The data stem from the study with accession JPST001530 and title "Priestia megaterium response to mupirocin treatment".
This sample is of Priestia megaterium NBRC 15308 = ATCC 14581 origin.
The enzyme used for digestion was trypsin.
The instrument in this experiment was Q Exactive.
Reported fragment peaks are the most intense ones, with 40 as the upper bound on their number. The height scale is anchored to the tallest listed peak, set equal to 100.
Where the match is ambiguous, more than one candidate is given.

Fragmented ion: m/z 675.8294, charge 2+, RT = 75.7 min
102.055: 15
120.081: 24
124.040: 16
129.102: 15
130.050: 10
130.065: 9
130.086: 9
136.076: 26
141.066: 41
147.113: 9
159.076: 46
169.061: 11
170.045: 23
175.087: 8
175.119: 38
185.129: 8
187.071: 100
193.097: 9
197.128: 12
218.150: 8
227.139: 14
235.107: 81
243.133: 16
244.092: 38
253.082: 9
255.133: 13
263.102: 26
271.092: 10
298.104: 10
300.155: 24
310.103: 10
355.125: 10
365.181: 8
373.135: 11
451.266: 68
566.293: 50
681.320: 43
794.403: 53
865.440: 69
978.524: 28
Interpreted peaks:
  102.055 Imm-E
  136.076 Imm-Y
  159.076 a2
  169.061 b2-H2O
  175.119 y1
  185.129 internal-LA
  187.071 b2
  243.133 internal-EL
  244.092 b3
  300.155 internal-GEL
  355.125 b4-H2O
  373.135 b4
  451.266 y3
  566.293 y4
  681.320 y5
  794.403 y6
  865.440 y7
  978.524 y8
Putative IDs:
1) GEGELALDDYIR	almost certain, 99%
Molecular formula: C58H91N15O22 | Mass error: -1.5 ppm | Matched intensity: 64% | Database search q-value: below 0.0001 | Protein match: Mannose-6-phosphate isomerase family protein (BG04_3431, A0A0B6AD72) | Residues: 388-399 | Protein's organism: Priestia megaterium | Residues whose order the peaks leave open: G1-E2, Y10-I11